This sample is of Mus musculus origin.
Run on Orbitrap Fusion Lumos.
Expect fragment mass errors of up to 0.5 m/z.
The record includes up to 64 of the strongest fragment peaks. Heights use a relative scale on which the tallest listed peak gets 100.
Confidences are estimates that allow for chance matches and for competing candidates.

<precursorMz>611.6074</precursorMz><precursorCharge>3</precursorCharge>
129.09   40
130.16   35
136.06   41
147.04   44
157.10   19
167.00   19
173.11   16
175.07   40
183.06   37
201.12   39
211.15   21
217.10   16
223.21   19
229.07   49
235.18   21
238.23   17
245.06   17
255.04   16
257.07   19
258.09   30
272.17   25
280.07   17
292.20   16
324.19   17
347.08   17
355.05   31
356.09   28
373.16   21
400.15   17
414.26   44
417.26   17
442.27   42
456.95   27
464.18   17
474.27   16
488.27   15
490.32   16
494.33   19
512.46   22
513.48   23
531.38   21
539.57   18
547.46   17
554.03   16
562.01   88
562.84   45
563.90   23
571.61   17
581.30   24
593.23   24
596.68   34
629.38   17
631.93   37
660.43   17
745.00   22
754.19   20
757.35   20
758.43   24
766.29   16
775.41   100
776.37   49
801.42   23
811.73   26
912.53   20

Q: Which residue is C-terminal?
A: Lysine, written K.

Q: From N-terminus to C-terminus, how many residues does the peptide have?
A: 16 residues.

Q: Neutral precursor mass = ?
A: First m/z − 1.00728, then × 3: 1831.800 Da.

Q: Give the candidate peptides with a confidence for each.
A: LDEDAS(+79.97)PLHPTSSQQK - secure, 99%

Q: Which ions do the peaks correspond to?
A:
m/z 129.09: y1-H2O
m/z 147.04: y1
m/z 201.12: a2
m/z 211.15: b2-H2O
m/z 229.07: b2
m/z 257.07: y2-H2O
m/z 258.09: y2-NH3
m/z 456.95: y8^2
m/z 490.32: y4
m/z 513.48: y9^2
m/z 562.01: y10^2
m/z 631.93: y12-H3PO4^2
m/z 757.35: y7-H2O
m/z 775.41: y7
m/z 776.37: y7 iso1
m/z 912.53: y8